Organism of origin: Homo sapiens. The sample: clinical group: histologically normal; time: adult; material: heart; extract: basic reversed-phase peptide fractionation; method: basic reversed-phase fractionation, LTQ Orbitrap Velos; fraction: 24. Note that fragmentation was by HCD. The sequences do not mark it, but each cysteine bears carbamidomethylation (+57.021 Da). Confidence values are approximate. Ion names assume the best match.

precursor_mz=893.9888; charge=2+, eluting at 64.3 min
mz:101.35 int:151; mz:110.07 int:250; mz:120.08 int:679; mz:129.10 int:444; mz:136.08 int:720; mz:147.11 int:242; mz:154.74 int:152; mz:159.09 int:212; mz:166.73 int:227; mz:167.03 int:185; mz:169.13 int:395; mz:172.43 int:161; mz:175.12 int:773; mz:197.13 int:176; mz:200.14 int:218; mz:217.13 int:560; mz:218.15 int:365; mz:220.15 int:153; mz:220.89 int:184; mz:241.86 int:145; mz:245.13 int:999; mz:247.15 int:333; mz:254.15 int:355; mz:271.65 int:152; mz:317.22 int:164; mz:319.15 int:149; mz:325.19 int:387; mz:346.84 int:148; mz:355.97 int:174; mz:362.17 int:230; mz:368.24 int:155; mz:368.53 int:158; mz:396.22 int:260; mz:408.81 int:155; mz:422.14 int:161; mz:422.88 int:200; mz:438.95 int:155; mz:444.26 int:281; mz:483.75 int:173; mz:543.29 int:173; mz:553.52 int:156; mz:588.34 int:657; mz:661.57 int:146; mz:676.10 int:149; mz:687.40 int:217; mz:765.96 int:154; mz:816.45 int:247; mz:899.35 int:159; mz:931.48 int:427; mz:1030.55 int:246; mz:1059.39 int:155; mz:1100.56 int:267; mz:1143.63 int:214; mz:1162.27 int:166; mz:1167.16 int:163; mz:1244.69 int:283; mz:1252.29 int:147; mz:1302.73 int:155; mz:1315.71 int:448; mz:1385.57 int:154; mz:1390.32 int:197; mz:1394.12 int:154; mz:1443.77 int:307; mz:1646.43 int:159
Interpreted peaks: 147.11 -> y1 | 218.15 -> y2 | 317.22 -> y3 | 588.34 -> y6 | 687.40 -> y7 | 816.45 -> y8 | 931.48 -> y9 | 1030.55 -> y10 | 1143.63 -> y11 | 1244.69 -> y12 | 1315.71 -> y13 | 1443.77 -> y15 | 245.13 -> b2 | 543.29 -> b6 | 1100.56 -> b11 | 129.10 -> y1-H2O | 200.14 -> y2-H2O | 217.13 -> a2 | 254.15 -> internal PVG | 325.19 -> internal PVGA | 396.22 -> internal PVGAA | 120.08 -> immonium F
Possible sequences:
  FPVGAATLVDEVGVDVAK [0.99]
Elemental formula: C81H131N19O26
Calculated mass: 1785.9513 Da
Cleavages seen: 13 of 17
Source protein: Trifunctional enzyme subunit alpha, mitochondrial (HADHA, P40939)
Location: 580-597
Organism: Homo sapiens
Neutral mass: 1785.963 Da
Stretches of unproven order: F1-P2, G4-A5, G13-D15